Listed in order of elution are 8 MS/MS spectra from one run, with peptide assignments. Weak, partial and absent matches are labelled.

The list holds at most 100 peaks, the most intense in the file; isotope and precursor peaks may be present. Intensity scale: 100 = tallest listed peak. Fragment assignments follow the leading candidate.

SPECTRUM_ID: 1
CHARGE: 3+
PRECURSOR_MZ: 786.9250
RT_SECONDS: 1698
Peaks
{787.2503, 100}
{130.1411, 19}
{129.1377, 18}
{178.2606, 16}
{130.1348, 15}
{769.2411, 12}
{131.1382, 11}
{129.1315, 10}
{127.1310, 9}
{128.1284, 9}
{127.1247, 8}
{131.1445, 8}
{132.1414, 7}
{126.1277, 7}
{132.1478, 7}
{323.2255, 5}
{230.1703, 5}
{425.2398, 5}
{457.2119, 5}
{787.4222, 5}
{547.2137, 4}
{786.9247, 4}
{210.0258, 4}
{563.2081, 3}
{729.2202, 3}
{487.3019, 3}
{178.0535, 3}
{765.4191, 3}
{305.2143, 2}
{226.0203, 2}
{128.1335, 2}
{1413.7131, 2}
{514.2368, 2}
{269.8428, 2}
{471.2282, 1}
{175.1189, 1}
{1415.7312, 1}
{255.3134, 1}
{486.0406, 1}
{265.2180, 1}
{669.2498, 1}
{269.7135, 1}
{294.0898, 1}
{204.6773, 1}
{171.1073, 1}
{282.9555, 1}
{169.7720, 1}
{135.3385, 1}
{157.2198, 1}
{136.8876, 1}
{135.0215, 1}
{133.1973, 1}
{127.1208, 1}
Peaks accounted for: no assignments
Putative IDs: no confident match
Neutral mass: 2357.753 Da

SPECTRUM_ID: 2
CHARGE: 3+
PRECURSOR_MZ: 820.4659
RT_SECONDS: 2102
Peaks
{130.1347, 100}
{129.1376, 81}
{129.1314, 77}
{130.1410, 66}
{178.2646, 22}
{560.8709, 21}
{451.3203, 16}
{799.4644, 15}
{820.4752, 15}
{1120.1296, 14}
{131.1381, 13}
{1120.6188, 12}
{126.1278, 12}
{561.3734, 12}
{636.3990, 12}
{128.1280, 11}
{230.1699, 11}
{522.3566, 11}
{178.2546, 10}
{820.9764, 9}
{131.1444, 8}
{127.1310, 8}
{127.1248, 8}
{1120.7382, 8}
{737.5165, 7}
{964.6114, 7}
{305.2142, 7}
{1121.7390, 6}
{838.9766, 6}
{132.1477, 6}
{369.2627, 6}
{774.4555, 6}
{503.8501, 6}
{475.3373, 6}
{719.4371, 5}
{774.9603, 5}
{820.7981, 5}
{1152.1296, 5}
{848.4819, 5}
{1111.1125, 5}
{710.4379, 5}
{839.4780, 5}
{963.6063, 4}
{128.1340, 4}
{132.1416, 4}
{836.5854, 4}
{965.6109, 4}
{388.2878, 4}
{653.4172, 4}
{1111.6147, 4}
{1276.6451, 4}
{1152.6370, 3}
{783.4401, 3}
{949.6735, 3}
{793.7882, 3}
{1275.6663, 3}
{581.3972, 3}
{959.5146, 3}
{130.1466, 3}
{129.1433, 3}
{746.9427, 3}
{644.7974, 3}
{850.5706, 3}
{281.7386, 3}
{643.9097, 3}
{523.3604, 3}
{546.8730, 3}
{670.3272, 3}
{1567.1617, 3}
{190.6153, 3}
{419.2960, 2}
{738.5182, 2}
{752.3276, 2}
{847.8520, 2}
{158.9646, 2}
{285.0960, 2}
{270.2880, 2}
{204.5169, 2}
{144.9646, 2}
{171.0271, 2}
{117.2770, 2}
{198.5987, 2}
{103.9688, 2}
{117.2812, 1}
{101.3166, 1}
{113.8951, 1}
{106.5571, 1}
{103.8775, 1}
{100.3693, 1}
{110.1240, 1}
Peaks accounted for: 451.3203 [y1 +K(+304.21)], 522.3566 [y2 +A], 636.3990 [y3 +N], 783.4401 [y4 +M(+15.99)], 670.3272 [y9^2], 737.5165 [b1 +(+304.21)-K(+304.21)], 369.2627 [b1^2], 836.5854 [b2 +V], 949.6735 [b3 +L], 475.3373 [b3^2], 503.8501 [b4^2 +G], 1120.7382 [b5 +N], 560.8709 [b5^2], 774.4555 [b9^2], 838.9766 [b10^2 +E], 719.4371 [y4-64], 848.4819 [y5-64], 643.9097 [b7-18^2], 305.2142 [tag ion], 126.1278 [reporter ion], 127.1248 [reporter ion], 127.1310 [reporter ion], 128.1280 [reporter ion], 128.1340 [reporter ion], 129.1314 [reporter ion], 129.1376 [reporter ion], 129.1433 [reporter ion], 130.1347 [reporter ion], 130.1410 [reporter ion], 130.1466 [reporter ion], 131.1381 [reporter ion], 131.1444 [reporter ion], 132.1416 [reporter ion], 132.1477 [reporter ion], 523.3604 [y2 isotope], 561.3734 [b5^2 isotope], 738.5182 [b1 isotope], 774.9603 [b9^2 isotope], 839.4780 [b10^2 isotope], 1121.7390 [b5 isotope]
Putative IDs:
1. (+304.21)-K(+304.21)VLGNPSNEEM(+15.99)NAK(+304.21) - 99%
Molecular formula: C87[13C]21H182N22[15N]6O33S
Calculated monoisotopic mass: 2458.3671 Da
From protein: Myosin light chain 1/3, skeletal muscle isoform (Myl1, P05977)
Neutral mass: 2458.376 Da
Order taken from the database: P6-E9

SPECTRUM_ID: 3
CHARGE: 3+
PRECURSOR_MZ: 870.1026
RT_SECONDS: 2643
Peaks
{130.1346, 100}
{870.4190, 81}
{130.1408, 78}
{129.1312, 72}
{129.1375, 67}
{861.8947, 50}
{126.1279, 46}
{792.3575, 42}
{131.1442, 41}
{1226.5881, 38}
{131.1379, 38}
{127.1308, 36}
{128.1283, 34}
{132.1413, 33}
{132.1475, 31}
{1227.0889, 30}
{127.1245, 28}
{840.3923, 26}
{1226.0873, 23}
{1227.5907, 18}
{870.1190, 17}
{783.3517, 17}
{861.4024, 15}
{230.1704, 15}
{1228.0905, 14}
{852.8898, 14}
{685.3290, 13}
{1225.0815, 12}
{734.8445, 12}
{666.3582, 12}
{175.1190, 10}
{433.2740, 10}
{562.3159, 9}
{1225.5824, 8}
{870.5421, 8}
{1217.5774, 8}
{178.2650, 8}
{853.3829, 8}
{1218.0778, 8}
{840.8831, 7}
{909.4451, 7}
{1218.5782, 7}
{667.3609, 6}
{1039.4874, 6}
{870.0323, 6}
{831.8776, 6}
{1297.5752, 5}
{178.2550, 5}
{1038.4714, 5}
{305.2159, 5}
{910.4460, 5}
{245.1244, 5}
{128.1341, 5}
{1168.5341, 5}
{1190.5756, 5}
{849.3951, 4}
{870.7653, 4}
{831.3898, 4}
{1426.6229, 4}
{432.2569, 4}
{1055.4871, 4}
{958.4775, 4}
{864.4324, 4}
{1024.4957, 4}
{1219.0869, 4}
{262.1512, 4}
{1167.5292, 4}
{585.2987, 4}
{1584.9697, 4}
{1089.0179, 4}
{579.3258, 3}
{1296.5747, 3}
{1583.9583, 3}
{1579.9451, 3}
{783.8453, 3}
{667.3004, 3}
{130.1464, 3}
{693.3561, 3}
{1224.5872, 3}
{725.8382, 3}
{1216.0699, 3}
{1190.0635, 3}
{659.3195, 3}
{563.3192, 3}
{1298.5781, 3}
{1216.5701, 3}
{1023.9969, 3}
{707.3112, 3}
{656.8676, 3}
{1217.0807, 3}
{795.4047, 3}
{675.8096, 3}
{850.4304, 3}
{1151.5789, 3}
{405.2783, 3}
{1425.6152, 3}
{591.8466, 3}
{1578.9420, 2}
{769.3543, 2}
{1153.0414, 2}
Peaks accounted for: 175.1190 [y1 +R], 262.1512 [y2 +S], 432.2569 [y4 +GL], 579.3258 [y5 +F], 666.3582 [y6 +S], 795.4047 [y7 +E], 909.4451 [y8 +N], 1167.5292 [y10 +EE], 1296.5747 [y11 +E], 1425.6152 [y12 +E], 433.2740 [b1 +(+304.21)-Q], 562.3159 [b2 +E], 693.3561 [b3 +M], 591.8466 [b5^2 +GK(+304.21)], 245.1244 [y2-17], 405.2783 [a1], 305.2159 [tag ion], 126.1279 [reporter ion], 127.1245 [reporter ion], 127.1308 [reporter ion], 128.1283 [reporter ion], 128.1341 [reporter ion], 129.1312 [reporter ion], 129.1375 [reporter ion], 130.1346 [reporter ion], 130.1408 [reporter ion], 130.1464 [reporter ion], 131.1379 [reporter ion], 131.1442 [reporter ion], 132.1413 [reporter ion], 132.1475 [reporter ion], 563.3192 [b2 isotope], 667.3609 [y6 isotope], 910.4460 [y8 isotope], 1168.5341 [y10 isotope], 1297.5752 [y11 isotope], 1298.5781 [y11 2nd isotope], 1426.6229 [y12 isotope]
Putative IDs:
1. (+304.21)-QEMGK(+304.21)EEEENESFGLSR isolated at M+1 - 90%
Molecular formula: C97[13C]14H177N25[15N]4O40S
Calculated monoisotopic mass: 2606.2779 Da
Neutral mass: 2607.286 Da (M+1 peak)
Order taken from the database: G4-K5, G14-L15

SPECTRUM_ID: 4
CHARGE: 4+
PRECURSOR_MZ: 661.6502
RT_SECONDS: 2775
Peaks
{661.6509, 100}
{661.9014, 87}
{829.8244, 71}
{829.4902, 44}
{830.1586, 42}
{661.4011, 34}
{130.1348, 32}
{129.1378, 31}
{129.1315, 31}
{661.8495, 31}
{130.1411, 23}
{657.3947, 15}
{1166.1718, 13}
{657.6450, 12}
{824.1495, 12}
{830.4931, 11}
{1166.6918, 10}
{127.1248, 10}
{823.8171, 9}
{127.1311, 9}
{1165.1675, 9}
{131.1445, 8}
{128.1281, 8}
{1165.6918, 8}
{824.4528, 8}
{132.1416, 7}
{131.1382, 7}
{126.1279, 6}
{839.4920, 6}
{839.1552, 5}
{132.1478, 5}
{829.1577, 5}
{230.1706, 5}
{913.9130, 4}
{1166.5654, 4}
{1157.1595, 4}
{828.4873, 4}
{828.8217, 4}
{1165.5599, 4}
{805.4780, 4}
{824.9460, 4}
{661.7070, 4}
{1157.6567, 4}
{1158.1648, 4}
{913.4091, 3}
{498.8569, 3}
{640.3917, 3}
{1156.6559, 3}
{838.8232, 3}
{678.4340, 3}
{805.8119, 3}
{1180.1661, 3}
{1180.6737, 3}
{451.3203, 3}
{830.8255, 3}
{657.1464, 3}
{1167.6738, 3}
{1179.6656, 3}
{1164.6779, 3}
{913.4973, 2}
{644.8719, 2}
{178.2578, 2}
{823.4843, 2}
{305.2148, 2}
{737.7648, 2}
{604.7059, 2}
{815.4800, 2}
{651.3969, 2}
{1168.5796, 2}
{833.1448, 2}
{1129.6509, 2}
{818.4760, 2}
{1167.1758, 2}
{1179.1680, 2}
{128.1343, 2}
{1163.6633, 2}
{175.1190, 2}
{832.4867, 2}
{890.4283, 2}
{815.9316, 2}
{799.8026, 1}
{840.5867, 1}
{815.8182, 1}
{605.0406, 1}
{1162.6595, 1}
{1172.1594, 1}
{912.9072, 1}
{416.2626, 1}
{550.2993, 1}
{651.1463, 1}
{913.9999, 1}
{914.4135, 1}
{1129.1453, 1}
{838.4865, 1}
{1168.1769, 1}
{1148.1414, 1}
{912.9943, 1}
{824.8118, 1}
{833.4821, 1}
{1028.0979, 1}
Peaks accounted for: 451.3203 [y1 +K(+304.21)], 498.8569 [y3^2 +LK(+304.21)], 678.4340 [y6^2 +PFD], 604.7059 [y10^3], 832.4867 [b4], 644.8719 [b8^2], 824.4528 [b11^2 +PFD], 815.9316 [b11-17^2], 657.1464 [precursor-18^4], 657.3947 [precursor-17^4], 661.6509 [precursor^4], 305.2148 [tag ion], 126.1279 [reporter ion], 127.1248 [reporter ion], 127.1311 [reporter ion], 128.1281 [reporter ion], 128.1343 [reporter ion], 129.1315 [reporter ion], 129.1378 [reporter ion], 130.1348 [reporter ion], 130.1411 [reporter ion], 131.1382 [reporter ion], 131.1445 [reporter ion], 132.1416 [reporter ion], 132.1478 [reporter ion], 605.0406 [y10^3 isotope], 657.6450 [precursor-17^4 isotope], 661.9014 [precursor^4 isotope]
Putative IDs:
1. (+304.21)-ERLEAQTRPFDLK(+304.21)K(+304.21) - 90%
Molecular formula: C100[13C]21H202N26[15N]6O32
Calculated monoisotopic mass: 2642.5690 Da
From protein: Myosin-7 (Myh7, Q91Z83)
Neutral mass: 2642.572 Da
Order taken from the database: E1-E4, A5-R8, P9-D11, L12-K13

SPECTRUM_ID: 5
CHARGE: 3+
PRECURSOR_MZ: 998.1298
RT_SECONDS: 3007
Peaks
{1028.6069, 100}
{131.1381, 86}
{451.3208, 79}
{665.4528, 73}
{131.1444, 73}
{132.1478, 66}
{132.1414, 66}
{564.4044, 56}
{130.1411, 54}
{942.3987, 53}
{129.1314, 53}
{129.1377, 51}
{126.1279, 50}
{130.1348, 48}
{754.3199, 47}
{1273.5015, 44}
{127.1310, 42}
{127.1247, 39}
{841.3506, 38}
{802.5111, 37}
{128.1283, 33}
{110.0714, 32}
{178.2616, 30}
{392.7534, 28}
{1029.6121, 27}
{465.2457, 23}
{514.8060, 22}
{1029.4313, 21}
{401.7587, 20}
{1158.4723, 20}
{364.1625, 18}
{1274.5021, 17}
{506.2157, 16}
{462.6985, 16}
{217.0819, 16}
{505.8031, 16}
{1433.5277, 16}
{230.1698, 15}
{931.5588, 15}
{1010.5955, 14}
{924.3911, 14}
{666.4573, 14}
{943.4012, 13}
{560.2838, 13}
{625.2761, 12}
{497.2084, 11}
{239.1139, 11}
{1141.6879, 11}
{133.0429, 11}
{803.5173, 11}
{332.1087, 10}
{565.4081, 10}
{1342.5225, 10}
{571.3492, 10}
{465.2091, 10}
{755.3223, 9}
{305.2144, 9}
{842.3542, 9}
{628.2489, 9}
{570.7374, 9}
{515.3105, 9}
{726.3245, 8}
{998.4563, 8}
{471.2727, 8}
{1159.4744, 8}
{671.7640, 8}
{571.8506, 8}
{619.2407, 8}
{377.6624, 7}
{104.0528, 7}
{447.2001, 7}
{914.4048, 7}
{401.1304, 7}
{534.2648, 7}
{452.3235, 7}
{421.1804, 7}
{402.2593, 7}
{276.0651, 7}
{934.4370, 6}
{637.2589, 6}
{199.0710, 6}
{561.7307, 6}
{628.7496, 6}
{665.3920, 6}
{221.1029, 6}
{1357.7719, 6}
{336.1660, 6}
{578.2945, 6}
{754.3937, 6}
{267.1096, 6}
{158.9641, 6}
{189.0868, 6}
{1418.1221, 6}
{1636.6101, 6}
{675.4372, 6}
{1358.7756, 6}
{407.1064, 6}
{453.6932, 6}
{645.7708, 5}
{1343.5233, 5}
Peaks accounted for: 451.3208 [y1 +K(+304.21)], 564.4044 [y2 +I], 665.4528 [y3 +T], 802.5111 [y4 +H], 401.7587 [y4^2], 931.5588 [y5 +E], 1028.6069 [y6 +P], 514.8060 [y6^2], 1141.6879 [y7 +L], 571.3492 [y7^2], 1357.7719 [y9 +SE], 465.2457 [b1 +(+304.21)-C(+57.02)], 625.2761 [b2 +C(+57.02)], 754.3199 [b3 +E], 841.3506 [b4 +S], 942.3987 [b5 +T], 1029.4313 [b6 +S], 1158.4723 [b7 +E], 1273.5015 [b8 +D], 1433.5277 [b9 +C(+57.02)], 392.7534 [y4-18^2], 1010.5955 [y6-18], 505.8031 [y6-18^2], 924.3911 [b5-18], 726.3245 [a3], 914.4048 [a5], 189.0868 [ST internal], 199.0710 [ES-18 internal], 217.0819 [ES internal], 221.1029 [HT-18 internal], 239.1139 [HT internal], 267.1096 [EH internal], 276.0651 [DC(+57.02) internal], 332.1087 [SED internal], 364.1625 [PEH internal], 407.1064 [DC(+57.02)M internal], 465.2091 [PEHT internal], 578.2945 [PEHTI internal], 104.0528 [imm. M], 110.0714 [imm. H], 133.0429 [imm. C(cam)], 305.2144 [tag ion], 126.1279 [reporter ion], 127.1247 [reporter ion], 127.1310 [reporter ion], 128.1283 [reporter ion], 129.1314 [reporter ion], 129.1377 [reporter ion], 130.1348 [reporter ion], 130.1411 [reporter ion], 131.1381 [reporter ion], 131.1444 [reporter ion], 132.1414 [reporter ion], 132.1478 [reporter ion], 402.2593 [y4^2 isotope], 452.3235 [y1 isotope], 515.3105 [y6^2 isotope], 565.4081 [y2 isotope], 571.8506 [y7^2 isotope], 666.4573 [y3 isotope], 755.3223 [b3 isotope], 803.5173 [y4 isotope], 842.3542 [b4 isotope], 943.4012 [b5 isotope], 1029.6121 [y6 isotope], 1159.4744 [b7 isotope], 1274.5021 [b8 isotope], 1358.7756 [y9 isotope]
Putative IDs:
1. (+304.21)-C(+57.02)C(+57.02)ESTSEDC(+57.02)MASELPEHTIK(+304.21) - 99%
Molecular formula: C109[13C]14H200N28[15N]4O45S4
Calculated monoisotopic mass: 2991.3579 Da
From protein: Vitamin D-binding protein (Gc, P21614)
Neutral mass: 2991.368 Da
Order taken from the database: M10-A11, S12-E13

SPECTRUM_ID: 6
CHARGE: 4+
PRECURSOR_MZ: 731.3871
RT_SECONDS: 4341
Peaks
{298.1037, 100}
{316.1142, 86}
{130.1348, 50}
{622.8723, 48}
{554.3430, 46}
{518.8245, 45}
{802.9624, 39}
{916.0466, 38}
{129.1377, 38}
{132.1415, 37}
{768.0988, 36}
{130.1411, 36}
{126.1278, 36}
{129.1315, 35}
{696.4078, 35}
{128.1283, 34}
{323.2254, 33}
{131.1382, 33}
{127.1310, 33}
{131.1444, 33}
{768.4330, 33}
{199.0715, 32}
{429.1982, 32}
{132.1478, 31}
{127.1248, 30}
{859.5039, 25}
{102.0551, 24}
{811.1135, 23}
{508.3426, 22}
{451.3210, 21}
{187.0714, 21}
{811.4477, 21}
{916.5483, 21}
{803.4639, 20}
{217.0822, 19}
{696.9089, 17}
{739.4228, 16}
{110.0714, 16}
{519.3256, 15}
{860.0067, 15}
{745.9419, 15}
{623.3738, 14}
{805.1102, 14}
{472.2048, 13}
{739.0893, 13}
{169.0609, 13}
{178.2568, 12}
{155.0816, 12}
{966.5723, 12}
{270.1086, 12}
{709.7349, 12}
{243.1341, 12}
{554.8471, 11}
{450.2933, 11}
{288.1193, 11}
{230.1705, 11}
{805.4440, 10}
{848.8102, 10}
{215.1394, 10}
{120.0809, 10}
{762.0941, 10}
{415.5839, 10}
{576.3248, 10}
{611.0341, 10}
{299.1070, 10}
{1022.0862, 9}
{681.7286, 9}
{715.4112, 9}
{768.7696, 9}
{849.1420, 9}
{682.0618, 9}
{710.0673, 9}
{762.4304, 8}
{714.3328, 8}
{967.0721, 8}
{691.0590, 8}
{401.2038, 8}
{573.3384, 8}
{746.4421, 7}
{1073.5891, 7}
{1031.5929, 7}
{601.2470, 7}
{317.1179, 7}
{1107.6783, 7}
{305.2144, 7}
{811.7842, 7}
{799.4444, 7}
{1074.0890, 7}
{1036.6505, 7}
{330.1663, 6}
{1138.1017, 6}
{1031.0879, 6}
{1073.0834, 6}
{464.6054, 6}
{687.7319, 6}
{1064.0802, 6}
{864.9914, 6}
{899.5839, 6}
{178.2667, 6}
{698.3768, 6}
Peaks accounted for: no assignments
Putative IDs: not identified
Neutral mass: 2921.519 Da

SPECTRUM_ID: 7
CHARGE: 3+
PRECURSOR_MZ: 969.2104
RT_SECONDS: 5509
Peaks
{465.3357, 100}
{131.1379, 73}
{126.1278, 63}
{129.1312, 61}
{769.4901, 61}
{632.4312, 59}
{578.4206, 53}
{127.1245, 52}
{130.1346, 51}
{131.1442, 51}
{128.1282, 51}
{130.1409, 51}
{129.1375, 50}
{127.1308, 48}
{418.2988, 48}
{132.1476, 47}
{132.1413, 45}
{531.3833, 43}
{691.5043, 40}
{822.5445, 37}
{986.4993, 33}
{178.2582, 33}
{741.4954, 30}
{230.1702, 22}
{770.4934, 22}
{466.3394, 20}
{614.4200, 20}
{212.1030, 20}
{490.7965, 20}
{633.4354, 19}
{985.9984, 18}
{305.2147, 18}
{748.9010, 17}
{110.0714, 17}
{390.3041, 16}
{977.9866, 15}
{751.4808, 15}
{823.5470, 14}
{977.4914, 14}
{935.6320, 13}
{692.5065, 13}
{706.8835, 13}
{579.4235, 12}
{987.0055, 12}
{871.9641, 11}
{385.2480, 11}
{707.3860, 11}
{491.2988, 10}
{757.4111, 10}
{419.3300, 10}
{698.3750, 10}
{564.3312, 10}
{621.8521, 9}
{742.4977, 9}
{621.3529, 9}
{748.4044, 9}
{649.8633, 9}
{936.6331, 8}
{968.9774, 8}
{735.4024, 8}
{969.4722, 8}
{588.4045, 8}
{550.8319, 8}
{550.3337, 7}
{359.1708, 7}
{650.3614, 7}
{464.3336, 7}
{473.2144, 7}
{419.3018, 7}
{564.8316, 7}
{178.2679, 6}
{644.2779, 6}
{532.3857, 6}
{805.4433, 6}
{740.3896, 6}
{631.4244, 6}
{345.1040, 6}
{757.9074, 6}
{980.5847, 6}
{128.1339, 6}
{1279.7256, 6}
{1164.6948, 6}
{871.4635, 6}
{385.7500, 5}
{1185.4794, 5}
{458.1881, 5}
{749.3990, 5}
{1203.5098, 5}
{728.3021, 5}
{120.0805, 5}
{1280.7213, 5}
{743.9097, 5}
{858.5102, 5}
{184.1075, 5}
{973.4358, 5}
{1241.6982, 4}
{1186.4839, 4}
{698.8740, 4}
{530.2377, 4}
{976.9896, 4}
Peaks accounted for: no assignments
Putative IDs: unassigned
Neutral mass: 2904.609 Da

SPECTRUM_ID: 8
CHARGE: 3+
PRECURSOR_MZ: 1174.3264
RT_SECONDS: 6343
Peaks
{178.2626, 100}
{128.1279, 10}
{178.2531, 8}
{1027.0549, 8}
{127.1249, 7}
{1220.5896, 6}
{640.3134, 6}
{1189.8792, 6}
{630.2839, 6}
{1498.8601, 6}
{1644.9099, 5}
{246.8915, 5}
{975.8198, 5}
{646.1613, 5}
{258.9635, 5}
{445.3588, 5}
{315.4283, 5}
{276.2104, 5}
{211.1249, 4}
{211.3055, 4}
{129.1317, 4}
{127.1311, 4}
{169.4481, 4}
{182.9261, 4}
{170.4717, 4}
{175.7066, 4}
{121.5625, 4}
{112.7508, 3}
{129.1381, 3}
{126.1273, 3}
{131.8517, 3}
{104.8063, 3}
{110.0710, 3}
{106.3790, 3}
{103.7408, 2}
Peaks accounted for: no assignments
Putative IDs: none found
Neutral mass: 3519.957 Da

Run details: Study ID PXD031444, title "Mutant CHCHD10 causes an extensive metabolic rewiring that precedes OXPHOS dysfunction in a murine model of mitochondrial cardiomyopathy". Species of origin: Mus musculus. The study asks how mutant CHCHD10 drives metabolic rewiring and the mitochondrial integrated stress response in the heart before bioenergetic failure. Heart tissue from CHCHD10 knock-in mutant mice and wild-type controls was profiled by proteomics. Recorded for this sample: material: heart. Protein digestion was performed with trypsin. How were the spectra acquired? On Orbitrap Fusion Lumos, using HCD.